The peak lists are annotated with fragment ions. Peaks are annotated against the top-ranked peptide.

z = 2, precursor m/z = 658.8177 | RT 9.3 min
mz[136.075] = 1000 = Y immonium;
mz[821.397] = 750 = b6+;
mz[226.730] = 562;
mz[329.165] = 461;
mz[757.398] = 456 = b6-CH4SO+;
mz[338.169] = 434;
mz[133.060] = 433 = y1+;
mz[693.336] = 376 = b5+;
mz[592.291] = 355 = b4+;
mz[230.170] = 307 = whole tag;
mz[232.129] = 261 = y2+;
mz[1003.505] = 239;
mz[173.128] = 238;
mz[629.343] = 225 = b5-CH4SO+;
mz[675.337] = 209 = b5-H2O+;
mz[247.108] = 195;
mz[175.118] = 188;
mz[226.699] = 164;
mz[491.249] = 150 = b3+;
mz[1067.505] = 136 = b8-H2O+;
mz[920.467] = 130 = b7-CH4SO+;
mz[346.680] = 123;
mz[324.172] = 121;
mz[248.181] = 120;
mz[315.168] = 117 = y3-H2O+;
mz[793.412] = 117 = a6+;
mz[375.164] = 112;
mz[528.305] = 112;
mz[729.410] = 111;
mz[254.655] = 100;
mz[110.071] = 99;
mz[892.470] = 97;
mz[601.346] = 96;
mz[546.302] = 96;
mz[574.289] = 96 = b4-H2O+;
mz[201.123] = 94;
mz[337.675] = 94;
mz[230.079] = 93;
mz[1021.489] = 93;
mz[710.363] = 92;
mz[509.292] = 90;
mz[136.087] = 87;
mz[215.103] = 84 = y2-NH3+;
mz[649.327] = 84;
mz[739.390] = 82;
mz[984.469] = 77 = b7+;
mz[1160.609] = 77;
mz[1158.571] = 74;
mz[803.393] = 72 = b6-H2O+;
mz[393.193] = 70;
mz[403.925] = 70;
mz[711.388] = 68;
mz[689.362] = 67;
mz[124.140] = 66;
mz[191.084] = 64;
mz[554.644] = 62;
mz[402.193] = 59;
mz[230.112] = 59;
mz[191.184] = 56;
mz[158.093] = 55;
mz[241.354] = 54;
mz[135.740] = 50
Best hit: [TMT6plex]-M[Oxidation]GGTTQYTVN (high, 99%)
Modified residues: a TMT 6/10/11-plex tag on the N-terminus and oxidation on M1
Chemical formula: C52[13C]4H90N13[15N]O20S
Mass error: -5.5 ppm
Matched intensity: 50%
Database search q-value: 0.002
Specificity: one end was not made by the enzyme
Order not fixed by the main ion series: M1-G3

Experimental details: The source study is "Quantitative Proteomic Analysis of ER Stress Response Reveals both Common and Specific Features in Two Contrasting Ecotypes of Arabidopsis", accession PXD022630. The material is from Arabidopsis thaliana. Recorded for this sample: material: whole seedlings. The digesting enzyme was trypsin. For these measurements the instrument was Q Exactive and fragmentation was done by HCD.